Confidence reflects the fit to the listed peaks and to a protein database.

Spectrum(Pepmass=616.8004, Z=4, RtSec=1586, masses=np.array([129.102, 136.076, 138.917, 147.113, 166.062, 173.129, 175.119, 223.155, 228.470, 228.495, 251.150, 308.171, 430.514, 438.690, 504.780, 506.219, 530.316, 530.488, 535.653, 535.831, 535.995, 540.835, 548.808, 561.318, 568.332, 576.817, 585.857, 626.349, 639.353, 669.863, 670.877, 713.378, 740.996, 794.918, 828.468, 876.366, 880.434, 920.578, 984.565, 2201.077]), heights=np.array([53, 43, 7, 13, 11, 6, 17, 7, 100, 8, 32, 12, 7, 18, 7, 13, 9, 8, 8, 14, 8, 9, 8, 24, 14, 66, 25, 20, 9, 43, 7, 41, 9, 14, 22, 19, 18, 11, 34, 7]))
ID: GSHGHTQGGGYSSVGSGGVRPPVGNR (prob. 90%)
Formula: C101H158N38O35
Calculated mass: 2463.1752 Da
Precursor mass error: -1.1 ppm
Cleavages seen: 9 of 25
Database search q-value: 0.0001
From protein: Terminal nucleotidyltransferase 4A (TENT4A, Q5XG87)
Taxon: Homo sapiens
Measured neutral mass: 2463.172 Da
Order not shown by the fragments: G1-Q7, G15-S16, G17-R20, P21-N25
Assigned peaks:
175.119 → y(1)
639.353 → y(6)
504.780 → y(10)^2
576.817 → y(12)^2
626.349 → y(13)^2
669.863 → y(14)^2
713.378 → y(15)^2
794.918 → y(16)^2
880.434 → y(19)^2
876.366 → b(10)
438.690 → b(10)^2
136.076 → imm. Y

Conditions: Source species: Homo sapiens. The sample was digested using trypsin. Run on Orbitrap Exploris 480, fragmented with HCD.